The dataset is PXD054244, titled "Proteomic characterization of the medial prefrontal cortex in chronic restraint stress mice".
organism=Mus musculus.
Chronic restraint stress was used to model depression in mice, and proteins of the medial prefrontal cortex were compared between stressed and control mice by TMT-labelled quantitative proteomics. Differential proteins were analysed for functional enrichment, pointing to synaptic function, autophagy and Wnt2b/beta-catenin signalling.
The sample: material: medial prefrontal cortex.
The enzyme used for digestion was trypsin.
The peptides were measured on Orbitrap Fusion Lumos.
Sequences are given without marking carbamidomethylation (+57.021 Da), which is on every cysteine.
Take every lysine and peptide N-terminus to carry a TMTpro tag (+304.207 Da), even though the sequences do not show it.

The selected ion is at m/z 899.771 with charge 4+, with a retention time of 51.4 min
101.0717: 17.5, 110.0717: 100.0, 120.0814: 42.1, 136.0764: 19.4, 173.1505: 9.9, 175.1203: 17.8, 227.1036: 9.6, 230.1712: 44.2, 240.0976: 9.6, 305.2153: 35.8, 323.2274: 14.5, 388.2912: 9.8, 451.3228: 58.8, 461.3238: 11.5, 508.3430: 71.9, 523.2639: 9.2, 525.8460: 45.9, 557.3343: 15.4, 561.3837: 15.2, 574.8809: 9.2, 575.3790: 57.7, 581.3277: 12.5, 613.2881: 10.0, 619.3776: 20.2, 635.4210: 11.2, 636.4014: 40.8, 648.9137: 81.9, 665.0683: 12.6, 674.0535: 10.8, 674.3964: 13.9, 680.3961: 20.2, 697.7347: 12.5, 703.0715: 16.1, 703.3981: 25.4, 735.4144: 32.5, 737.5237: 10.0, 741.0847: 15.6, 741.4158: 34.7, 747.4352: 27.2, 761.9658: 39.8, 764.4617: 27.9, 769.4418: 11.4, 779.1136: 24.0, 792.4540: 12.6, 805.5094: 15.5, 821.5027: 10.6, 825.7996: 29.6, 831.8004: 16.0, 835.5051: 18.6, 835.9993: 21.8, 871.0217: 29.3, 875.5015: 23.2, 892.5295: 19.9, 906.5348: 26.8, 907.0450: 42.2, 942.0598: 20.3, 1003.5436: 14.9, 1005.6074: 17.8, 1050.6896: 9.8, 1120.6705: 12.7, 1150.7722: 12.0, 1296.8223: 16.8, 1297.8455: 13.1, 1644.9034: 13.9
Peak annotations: y1 451.3228 | y2 508.3430 | y3 636.4014 | y4 764.4617 | y5 892.5295 | y6 1005.6074 | b1 737.5237 | b3++ 461.3238 | b4 1050.6896 | b4++ 525.8460 | b5++ 575.3790 | b6 1296.8223 | b6++ 648.9137 | b8++ 761.9658 | b9++ 835.5051 | b10++ 871.0217 | b11++ 906.5348 | b12++ 942.0598 | b13+++ 674.0535 | b14+++ 703.0715 | b15+++ 741.0847 | y3-NH3 619.3776 | y4-NH3 747.4352 | y5-NH3 875.5015 | PE internal 227.1036 | imm Q 101.0717 | imm H 110.0717 | imm F 120.0814 | cleaved tag 305.2153 | b15+++ isotope 741.4158 | b9++ isotope 835.9993
Sequences that fit:
* KALEVFPEFAAAHSNLASVLQQQGK - confident, 99%
Mods: only the fixed ones
Elemental formula: C145[13C]21H266N36[15N]6O45
Cleavages seen: 19 of 24
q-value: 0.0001
From protein: UDP-N-acetylglucosamine--peptide N-acetylglucosaminyltransferase 110 kDa subunit (Ogt, Q8CGY8)
Position in protein: 352-376
Order not fixed by the main ion series: A2-L3, P7-E8, L16-V19